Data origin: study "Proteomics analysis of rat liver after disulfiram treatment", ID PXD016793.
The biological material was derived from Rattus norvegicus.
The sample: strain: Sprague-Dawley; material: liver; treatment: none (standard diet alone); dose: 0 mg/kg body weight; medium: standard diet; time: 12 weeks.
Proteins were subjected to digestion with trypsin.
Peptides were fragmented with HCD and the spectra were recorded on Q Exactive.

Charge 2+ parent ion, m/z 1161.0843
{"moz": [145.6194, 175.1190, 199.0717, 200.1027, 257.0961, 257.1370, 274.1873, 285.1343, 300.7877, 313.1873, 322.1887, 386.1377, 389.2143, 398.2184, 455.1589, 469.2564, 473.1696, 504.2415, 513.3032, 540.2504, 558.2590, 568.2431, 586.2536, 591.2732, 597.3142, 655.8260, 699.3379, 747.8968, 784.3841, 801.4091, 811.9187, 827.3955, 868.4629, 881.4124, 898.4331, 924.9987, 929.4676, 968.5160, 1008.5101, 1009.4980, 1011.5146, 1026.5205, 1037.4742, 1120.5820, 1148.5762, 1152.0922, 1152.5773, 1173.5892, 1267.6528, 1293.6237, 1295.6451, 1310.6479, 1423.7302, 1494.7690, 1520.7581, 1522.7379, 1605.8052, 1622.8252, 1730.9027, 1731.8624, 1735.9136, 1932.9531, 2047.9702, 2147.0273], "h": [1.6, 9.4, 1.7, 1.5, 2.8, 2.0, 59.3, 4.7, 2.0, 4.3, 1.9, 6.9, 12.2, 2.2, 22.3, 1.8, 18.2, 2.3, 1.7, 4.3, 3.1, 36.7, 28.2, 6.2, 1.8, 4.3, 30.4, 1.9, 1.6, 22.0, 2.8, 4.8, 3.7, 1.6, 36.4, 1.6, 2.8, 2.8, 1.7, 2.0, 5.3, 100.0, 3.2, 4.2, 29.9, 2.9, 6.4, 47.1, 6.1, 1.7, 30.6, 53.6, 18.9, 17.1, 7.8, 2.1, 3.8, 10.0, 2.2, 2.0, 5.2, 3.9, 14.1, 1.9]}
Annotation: 175.12 [y1 +R], 274.19 [y2 +V], 389.21 [y3 +D], 504.24 [y4 +D], 591.27 [y5 +S], 801.41 [y7 +PL], 929.47 [y8 +Q], 1026.52 [y9 +P], 1173.59 [y10 +F], 1310.65 [y11 +H], 655.83 [y11++], 1423.73 [y12 +I], 1494.77 [y13 +A], 1622.83 [y14 +Q], 811.92 [y14++], 1735.91 [y15 +L], 868.46 [y15++], 925.00 [y16++ +L], 968.52 [y17++ +S], 257.10 [b2 +C(+39.99)I], 386.14 [b3 +E], 473.17 [b4 +S], 586.25 [b5 +L], 699.34 [b6 +L], 827.40 [b7 +Q], 898.43 [b8 +A], 1011.51 [b9 +I], 1148.58 [b10 +H], 1295.65 [b11 +F], 1520.76 [b13 +PQ], 1730.90 [b15 +PL], 1932.95 [b17 +SD], 2047.97 [b18 +D], 784.38 [y7-NH3], 1008.51 [y9-H2O], 1009.50 [y9-NH3], 1293.62 [y11-NH3], 1605.81 [y14-NH3], 455.16 [b4-H2O], 568.24 [b5-H2O], 881.41 [b8-NH3], 558.26 [a5], 1120.58 [a10], 1267.65 [a11], 1152.58 [p-NH3++], 200.10 [internal-QA], 257.14 [internal-HF-CO], 285.13 [internal-HF], 313.19 [internal-LQA], 322.19 [internal-AIH], 398.22 [internal-IHF], 469.26 [internal-AIHF]
First choice: C(+39.99)IESLLQAIHFPQPLSDDVR - likely
Precursor neutral mass: 2320.154 Da